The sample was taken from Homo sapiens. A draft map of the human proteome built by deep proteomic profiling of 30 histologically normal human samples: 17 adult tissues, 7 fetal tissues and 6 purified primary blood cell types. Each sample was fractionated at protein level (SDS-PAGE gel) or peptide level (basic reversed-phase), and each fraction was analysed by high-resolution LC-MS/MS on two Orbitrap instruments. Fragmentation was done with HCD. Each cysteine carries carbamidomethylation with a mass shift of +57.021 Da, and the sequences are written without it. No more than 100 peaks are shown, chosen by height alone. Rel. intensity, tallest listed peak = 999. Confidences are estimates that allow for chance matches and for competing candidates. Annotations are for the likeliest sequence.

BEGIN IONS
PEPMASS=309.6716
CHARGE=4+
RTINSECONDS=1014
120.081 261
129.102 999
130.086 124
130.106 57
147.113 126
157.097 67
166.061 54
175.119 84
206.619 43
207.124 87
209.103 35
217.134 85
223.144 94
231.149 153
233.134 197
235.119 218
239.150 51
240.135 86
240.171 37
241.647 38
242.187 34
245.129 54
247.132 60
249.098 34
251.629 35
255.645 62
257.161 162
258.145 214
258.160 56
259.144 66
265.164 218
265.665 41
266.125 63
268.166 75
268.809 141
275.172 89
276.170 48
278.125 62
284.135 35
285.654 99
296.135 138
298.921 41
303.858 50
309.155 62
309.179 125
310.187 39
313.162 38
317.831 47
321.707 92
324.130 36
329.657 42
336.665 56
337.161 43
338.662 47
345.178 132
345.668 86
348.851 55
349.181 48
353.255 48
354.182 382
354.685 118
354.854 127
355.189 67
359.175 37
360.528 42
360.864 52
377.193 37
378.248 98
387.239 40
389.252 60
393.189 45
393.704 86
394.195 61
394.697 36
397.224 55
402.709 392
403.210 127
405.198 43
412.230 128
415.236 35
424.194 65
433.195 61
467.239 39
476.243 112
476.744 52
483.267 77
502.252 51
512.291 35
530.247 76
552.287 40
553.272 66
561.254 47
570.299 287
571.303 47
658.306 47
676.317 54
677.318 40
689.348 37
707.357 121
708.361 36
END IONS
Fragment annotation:
120.08 immonium F
129.10 a1
130.09 y1-NH3
130.11 a1 isotope
147.11 y1
157.10 b1
206.62 y3++
207.12 int PH-CO
209.10 int AH
217.13 int FP-CO
235.12 int PH
245.13 int FP
257.16 y2-H2O
258.15 y2-NH3
266.13 int HQ
268.17 b2-NH3
268.81 y7+++
275.17 y2
276.17 int KF
278.13 int HSA-H2O
285.65 y5++
296.14 int HSA
317.83 y8+++
337.16 int AHQ
345.18 y6-H2O++
345.67 y6-NH3++
354.18 y6++
354.69 y6++ isotope
355.19 y6++ 2nd isotope
360.53 y9+++
360.86 y9+++ isotope
393.19 int PHSA
393.70 y7-H2O++
394.20 y7-NH3++
394.70 y7-NH3++ isotope
402.71 y7++
403.21 y7++ isotope
412.23 y3
415.24 b3-NH3
424.19 int SAHQ
433.20 int HSAH
467.24 y8-H2O++
476.24 y8++
476.74 y8++ isotope
483.27 y4
512.29 b4-NH3
530.25 int PHSAH
552.29 y5-H2O
553.27 y5-NH3
570.30 y5
571.30 y5 isotope
658.31 int PHSAHQ
689.35 y6-H2O
707.36 y6
708.36 y6 isotope
Putative peptide: (+43.01)-LKFPHSAHQK
Probability: 0.99
Modified residues: carbamylation on the N-terminus; Precursor mass error: +0.2 ppm; Matched intensity: 69%; Cleavages seen: 9 of 9; Order not shown by the fragments: none